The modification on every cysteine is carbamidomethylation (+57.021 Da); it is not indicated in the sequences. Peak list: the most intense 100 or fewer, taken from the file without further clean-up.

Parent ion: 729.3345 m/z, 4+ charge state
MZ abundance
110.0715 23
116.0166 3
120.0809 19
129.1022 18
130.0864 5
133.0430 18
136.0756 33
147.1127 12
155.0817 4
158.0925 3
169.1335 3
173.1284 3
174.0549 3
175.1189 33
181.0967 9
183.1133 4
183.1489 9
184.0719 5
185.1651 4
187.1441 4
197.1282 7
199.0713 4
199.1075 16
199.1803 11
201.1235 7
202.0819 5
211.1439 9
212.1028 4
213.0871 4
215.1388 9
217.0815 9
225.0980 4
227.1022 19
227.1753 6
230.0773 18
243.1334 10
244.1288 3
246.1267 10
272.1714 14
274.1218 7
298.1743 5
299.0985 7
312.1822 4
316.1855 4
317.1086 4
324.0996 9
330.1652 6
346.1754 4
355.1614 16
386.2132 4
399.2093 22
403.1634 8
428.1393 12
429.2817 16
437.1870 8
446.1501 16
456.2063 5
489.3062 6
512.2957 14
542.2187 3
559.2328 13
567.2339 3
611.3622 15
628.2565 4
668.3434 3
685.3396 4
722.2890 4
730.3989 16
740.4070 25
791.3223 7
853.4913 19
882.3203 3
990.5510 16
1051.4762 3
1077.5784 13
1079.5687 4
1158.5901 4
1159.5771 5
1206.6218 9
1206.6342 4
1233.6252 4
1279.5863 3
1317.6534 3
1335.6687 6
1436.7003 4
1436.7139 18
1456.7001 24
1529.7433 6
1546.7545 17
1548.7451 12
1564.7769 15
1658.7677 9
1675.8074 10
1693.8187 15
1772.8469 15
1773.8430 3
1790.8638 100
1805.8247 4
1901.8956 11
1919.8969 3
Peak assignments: y1 = 175.12; y2 = 312.18; y3 = 399.21; y4 = 512.30; y5 = 611.36; y6 = 740.41; y7 = 853.49; y8 = 990.55; y9 = 1077.58; y10 = 1206.62; y11 = 1335.67; y11++ = 668.34; y12 = 1436.71; y13 = 1564.78; y14 = 1693.82; y15 = 1790.86; y16 = 1919.90; b2 = 230.08; b3 = 317.11; b4 = 446.15; b5 = 559.23; b6 = 722.29; b7 = 882.32; y1-NH3 = 158.09; y11-H2O = 1317.65; y13-H2O = 1546.75; y14-H2O = 1675.81; y15-H2O = 1772.85; y16-H2O = 1901.90; b3-H2O = 299.10; b4-H2O = 428.14; b5-NH3 = 542.22; a2 = 202.08; IS-CO internal = 173.13; IS-H2O internal = 183.11; SE-H2O internal = 199.07; EP-CO internal = 199.11; IS internal = 201.12; EI-CO internal = 215.14; SE internal = 217.08; SH internal = 225.10; EP internal = 227.10; EI internal = 243.13; CL-CO internal = 246.13; CL internal = 274.12; YC internal = 324.10; SEI internal = 330.17; PEQ internal = 355.16; CLE internal = 403.16; IYC internal = 437.19; PEQT internal = 456.21; H immonium = 110.07; C(cam) immonium = 133.04; Y immonium = 136.08; y15-H2O 13C = 1773.84
Rank 1: NDSEIYCLEPEQTEESHLEVISHR
Certainty: very strong
Also possible: none
Formula: C122H188N34O47S; Theoretical neutral mass: 2913.3087 Da; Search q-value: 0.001; Measured neutral mass: 2913.309 Da; Residues whose order the peaks leave open: N1-D2

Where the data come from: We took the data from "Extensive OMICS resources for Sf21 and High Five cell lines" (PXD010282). Organisms in this study: Spodoptera frugiperda and Trichoplusia ni. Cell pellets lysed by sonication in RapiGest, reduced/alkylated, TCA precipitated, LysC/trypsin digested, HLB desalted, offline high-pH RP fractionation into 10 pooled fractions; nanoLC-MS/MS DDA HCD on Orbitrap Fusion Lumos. enzyme=trypsin. Note that fragments of known charge are reported as if singly charged.